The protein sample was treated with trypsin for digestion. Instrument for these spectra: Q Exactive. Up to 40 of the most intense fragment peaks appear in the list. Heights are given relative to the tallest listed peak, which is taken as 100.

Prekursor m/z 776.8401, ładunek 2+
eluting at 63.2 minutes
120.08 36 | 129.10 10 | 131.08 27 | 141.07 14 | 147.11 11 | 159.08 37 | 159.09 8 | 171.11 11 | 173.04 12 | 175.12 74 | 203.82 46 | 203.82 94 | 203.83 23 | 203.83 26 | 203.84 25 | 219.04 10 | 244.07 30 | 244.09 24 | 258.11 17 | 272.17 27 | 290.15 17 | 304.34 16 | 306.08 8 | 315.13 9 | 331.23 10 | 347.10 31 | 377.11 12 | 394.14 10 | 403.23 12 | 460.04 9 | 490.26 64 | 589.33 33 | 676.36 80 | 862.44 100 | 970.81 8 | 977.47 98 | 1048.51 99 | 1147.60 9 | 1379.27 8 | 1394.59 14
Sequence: SC[+57.0215]EQADWSVSLDR
Certainty: 99%
Modified residues: carbamidomethylation on C2 | Formula: C63H97N19O25S | Error: +2.1 ppm | Explained intensity: 51% | Cleavages seen: 10 of 12 | Observed mass: 1551.666 Da | Order taken from the database: S1-E3
Peaks accounted for:
120.08 36 none | 129.10 10 none | 131.08 27 none | 141.07 14 none | 147.11 11 none | 159.08 37 none | 159.09 8 Imm-W | 171.11 11 none | 173.04 12 none | 175.12 74 y_1 | 203.82 46 none | 203.82 94 none | 203.83 23 none | 203.83 26 none | 203.84 25 none | 219.04 10 none | 244.07 30 none | 244.09 24 none | 258.11 17 internal EQ | 272.17 27 none | 290.15 17 y_2 | 304.34 16 none | 306.08 8 none | 315.13 9 internal QAD | 331.23 10 none | 347.10 31 none | 377.11 12 b_3 | 394.14 10 none | 403.23 12 y_3 | 460.04 9 none | 490.26 64 y_4 | 589.33 33 y_5 | 676.36 80 y_6 | 862.44 100 y_7 | 970.81 8 none | 977.47 98 y_8 | 1048.51 99 y_9 | 1147.60 9 none | 1379.27 8 none | 1394.59 14 none